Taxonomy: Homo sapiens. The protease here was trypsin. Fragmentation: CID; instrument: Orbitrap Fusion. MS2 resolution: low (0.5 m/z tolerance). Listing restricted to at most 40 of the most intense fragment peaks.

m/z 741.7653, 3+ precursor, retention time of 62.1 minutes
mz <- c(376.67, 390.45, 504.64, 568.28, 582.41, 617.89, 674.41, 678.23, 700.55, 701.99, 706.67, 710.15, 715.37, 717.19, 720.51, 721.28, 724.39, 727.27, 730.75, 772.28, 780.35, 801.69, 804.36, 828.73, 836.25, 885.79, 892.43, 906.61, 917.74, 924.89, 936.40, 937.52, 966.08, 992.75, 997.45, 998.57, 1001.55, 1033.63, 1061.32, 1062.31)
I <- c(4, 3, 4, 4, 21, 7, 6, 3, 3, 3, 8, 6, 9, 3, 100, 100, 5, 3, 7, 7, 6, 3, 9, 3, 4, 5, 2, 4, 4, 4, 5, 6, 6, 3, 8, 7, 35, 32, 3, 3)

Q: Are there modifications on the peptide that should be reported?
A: Yes, specifically a TMT 6/10/11-plex tag on the N-terminus, carbamidomethylation on C1, a TMT 6/10/11-plex tag on K6, oxidation on M10 and a TMT 6/10/11-plex tag on K13.

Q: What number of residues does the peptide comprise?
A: Peptide length = 13 residues.

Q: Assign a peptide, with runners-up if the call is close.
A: (tmt)-C(cam)VQSTK(tmt)PSLM(ox)IQK(tmt) [0.95]

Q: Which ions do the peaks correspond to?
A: 710.15: y8 2+ | 804.36: y10 2+ or b10 2+ | 917.74: y12 2+

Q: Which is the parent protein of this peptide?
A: Apolipoprotein B-100 (APOB, P04114), residues 513 to 525.